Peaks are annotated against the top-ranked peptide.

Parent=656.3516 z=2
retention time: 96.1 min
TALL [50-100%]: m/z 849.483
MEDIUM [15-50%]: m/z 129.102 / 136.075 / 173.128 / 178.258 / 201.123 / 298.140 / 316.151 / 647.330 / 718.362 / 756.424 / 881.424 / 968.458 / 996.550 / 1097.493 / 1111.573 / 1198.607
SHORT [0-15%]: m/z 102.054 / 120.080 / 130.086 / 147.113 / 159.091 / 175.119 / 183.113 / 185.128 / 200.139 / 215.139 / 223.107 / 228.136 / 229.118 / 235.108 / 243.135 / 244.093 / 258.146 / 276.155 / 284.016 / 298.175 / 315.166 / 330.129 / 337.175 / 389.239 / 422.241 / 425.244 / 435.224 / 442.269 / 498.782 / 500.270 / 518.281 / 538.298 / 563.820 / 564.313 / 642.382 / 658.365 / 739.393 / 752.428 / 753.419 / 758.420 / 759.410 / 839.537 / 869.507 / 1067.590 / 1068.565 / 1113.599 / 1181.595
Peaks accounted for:
- y(1) +R, 175.119
- y(4) +YSL, 538.298
- y(6) +TI, 752.428
- y(7) +P, 849.483
- y(7)^2+, 425.244
- y(8) +F, 996.550
- y(8)^2+, 498.782
- y(9) +D, 1111.573
- y(10) +S, 1198.607
- b(2) +IS, 201.123
- b(3) +D, 316.151
- b(2)-H2O, 183.113
- b(3)-H2O, 298.140
- a(2), 173.128
- imm(F), 120.080
- imm(Y), 136.075
Peptide call: ISDFPTIYSLR
Confidence: firm, 99%
Chemical formula: C61H94N14O18 | Matched intensity: 38% | Backbone bonds with an ion: 7 of 10
Likely co-fragmented peptide: AKLESLNLESYAEELEK, charge 3, m/z 656.01; its peaks: y(1) 147.113, b(2) 200.139, y(2) 276.155, y(3) 389.239, y(4) 518.281, b(6) 642.382, y(6) 718.362, b(7) 756.424, b(8) 869.507, y(7) 881.424, y(8) 968.458, y(9) 1097.493

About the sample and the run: The sample: organism: Saccharomyces cerevisiae. Digestion: trypsin. Precursor fragmentation: HCD.